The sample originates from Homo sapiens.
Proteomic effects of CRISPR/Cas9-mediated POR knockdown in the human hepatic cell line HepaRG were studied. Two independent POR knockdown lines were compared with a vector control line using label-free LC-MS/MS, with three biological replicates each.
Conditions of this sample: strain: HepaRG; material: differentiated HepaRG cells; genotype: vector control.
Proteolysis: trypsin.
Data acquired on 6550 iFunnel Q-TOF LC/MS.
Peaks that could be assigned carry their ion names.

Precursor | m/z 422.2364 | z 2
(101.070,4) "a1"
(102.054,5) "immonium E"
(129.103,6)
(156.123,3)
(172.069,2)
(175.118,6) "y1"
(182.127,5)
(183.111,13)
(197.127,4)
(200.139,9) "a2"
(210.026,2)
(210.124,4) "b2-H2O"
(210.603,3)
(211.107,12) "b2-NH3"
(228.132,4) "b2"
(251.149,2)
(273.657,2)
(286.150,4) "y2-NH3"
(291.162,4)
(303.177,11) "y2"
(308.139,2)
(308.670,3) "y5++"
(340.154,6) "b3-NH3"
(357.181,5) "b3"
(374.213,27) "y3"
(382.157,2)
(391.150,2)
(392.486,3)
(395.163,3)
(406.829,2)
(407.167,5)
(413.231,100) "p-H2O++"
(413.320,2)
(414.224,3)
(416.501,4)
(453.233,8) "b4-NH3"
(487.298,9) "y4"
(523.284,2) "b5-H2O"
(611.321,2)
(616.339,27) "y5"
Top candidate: QVEIAQR - 99%
PTMs: none
Mass error: -3.3 ppm
Matched intensity: 76%
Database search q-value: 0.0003
Order not fixed by the main ion series: Q1-V2